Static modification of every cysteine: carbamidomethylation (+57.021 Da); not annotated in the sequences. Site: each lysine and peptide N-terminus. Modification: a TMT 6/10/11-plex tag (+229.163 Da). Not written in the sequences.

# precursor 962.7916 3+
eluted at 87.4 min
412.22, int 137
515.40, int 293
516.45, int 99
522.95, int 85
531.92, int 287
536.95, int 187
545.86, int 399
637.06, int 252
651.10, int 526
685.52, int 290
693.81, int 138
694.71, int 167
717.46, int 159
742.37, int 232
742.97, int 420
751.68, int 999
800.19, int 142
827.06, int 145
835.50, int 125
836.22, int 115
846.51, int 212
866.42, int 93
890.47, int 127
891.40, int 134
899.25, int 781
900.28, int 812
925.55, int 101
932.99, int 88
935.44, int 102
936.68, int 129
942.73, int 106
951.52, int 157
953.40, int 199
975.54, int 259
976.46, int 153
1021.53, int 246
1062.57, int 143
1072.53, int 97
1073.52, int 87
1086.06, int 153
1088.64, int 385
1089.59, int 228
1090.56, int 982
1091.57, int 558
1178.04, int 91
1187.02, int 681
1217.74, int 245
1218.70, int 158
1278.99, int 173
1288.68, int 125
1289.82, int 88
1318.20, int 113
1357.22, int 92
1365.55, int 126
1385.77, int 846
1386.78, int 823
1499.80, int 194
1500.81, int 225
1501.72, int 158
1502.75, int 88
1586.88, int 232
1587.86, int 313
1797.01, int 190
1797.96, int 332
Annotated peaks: [(515.40, "y5+"), (516.45, "y5+ 13C"), (545.86, "b7++"), (651.10, "b9++"), (694.71, "b10++"), (717.46, "y7+"), (751.68, "b11++"), (800.19, "b12++"), (835.50, "b13++"), (846.51, "y8+"), (866.42, "b5+"), (899.25, "y17++"), (900.28, "b14++"), (935.44, "b6-H2O+"), (953.40, "b6+"), (975.54, "y9+"), (976.46, "y9+ 13C"), (1062.57, "a7+"), (1072.53, "b7-H2O+"), (1088.64, "y10+"), (1089.59, "y10+ 13C"), (1090.56, "b7+"), (1091.57, "b7+ 13C"), (1187.02, "b19++"), (1217.74, "y11+"), (1218.70, "y11+ 13C"), (1278.99, "y23++ or b21++"), (1288.68, "y12+"), (1289.82, "y12+ 13C"), (1385.77, "y13+"), (1386.78, "y13+ 13C"), (1499.80, "y14+"), (1500.81, "y14+ 13C"), (1586.88, "y15+"), (1797.01, "y17+")]
Interpretation: TNTCCSHPLSNPAELEESDALGVR (confidence 99%)
Elemental formula: C115[13C]4H193N34[15N]O44S2
Precursor error: +1.5 ppm
Intensity explained: 71%
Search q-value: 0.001
Taxon: Homo sapiens
Stretches of unproven order: T1-C5, P8-L9, S18-D19, A20-R24

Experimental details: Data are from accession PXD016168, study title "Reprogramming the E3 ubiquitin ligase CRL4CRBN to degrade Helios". Taxonomy: Homo sapiens. Conditions of this sample: run type: fraction series; strain: Jurkat; material: cells; health: T-cell acute lymphoblastic leukemia cell line; time: 4 hours; tmt channels: vehicle (DMSO) x3, ALV1 1 µM, ALV2 1 µM; fraction: 12. Cleavage enzyme: trypsin. MS/MS on Orbitrap Fusion Lumos, fragmentation by CID. Fragment tolerance: 0.5 m/z.